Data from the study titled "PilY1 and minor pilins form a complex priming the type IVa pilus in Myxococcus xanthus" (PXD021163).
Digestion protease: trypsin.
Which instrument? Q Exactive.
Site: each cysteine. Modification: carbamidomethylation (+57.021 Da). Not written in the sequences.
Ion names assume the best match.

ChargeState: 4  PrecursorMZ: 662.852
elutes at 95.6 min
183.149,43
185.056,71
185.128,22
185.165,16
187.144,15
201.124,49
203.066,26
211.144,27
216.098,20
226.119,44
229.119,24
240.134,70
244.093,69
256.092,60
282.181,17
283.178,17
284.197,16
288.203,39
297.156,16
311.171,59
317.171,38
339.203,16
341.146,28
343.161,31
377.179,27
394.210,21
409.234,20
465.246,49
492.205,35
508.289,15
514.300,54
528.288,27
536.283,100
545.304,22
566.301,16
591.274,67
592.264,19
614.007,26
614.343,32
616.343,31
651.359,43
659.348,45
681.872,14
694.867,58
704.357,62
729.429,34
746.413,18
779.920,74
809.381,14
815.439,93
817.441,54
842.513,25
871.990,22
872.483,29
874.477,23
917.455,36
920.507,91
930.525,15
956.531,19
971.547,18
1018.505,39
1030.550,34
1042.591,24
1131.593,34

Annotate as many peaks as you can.
- b2-H2O, 185.056
- b2, 203.066
- int. APG, 226.119
- int. APA, 240.134
- b3-H2O, 256.092
- int. APL, 282.181
- y2, 288.203
- int. APGA, 297.156
- int. APAA, 311.171
- int. PLAG, 339.203
- int. PGAPA, 394.210
- int. PGAPAA, 465.246
- y4, 514.300
- y9 2+, 566.301
- y17 3+, 614.007
- y17 3+ isotope, 614.343
- y5, 651.359
- y11 2+, 659.348
- y12 2+, 694.867
- y14 2+, 779.920
- b10, 809.381
- y15 2+, 815.439
- y16 2+, 871.990
- y7, 917.455
- y17 2+, 920.507
- y8, 1018.505
- y9, 1131.593

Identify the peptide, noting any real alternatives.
{"DSAPGAPAAAPLAGLASVITHEHPELR": 0.99}
Probable co-eluting peptide: ALVAELIAGELAR, charge 2, m/z 663.39; its peaks: b2 185.128, b3 284.197, y5 545.304, y6 616.343, y7 729.429, y8 842.513, y9 971.547, y10 1042.591